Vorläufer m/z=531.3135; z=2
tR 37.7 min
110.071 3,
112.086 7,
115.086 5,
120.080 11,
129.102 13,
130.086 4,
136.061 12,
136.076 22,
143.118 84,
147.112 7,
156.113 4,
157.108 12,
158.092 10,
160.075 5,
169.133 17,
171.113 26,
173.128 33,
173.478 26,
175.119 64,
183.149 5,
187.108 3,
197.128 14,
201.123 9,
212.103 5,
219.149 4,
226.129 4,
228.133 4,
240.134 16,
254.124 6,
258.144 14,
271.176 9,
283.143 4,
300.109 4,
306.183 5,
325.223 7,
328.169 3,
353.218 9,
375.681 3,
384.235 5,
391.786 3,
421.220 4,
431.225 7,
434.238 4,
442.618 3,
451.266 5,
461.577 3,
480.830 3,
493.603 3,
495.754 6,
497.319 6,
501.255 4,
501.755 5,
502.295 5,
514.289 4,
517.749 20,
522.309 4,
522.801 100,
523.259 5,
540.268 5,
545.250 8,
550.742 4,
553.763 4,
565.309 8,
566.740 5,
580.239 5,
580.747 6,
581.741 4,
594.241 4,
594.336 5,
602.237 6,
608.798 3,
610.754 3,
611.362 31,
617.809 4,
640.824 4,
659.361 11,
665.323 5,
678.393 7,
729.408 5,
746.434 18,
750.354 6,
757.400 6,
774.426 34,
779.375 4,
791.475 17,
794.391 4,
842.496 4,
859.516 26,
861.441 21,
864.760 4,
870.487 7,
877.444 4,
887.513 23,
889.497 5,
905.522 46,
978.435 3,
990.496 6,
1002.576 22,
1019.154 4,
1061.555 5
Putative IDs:
1) RNLLNYLR (confidence 99%)
Mods: none | Molecular formula: C47H80N16O12 | Theoretical neutral mass: 1060.6142 Da | Error: -1.6 ppm | Matched intensity: 44% | Backbone bonds with an ion: 7 of 7 | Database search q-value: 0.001 | Species: Alicyclobacillus acidoterrestris
Matched peaks: imm R-NH3 (112.086), imm Y (136.076), y1-H2O (157.108), y1-NH3 (158.092), y1 (175.119), b2-NH3 (254.124), y2-NH3 (271.176), b5++ (306.183), b3 (384.235), y3-NH3 (434.238), y3 (451.266), b4 (497.319), precursor-H2O++ (522.309), precursor-NH3++ (522.801), y4 (565.309), b5-NH3 (594.336), b5 (611.362), y5 (678.393), a6 (746.434), b6-NH3 (757.400), b6 (774.426), y6 (791.475), a7 (859.516), b7-NH3 (870.487), b7 (887.513), y7 (905.522)

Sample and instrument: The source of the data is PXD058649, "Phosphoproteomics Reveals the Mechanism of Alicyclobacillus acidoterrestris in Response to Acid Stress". Source species: Alicyclobacillus acidoterrestris. The study asks how the juice-spoilage bacterium Alicyclobacillus acidoterrestris responds to acid stress at the level of protein phosphorylation. Log-phase cells were moved into medium at pH 2.0, 2.5, 3.0 or 4.0 (control) for 20 or 60 minutes and analysed by quantitative phosphoproteomics. Sample conditions: material: cells; medium: AAM medium. Digestion of the proteins employed trypsin. Instrument: Q Exactive HF; fragmentation: HCD.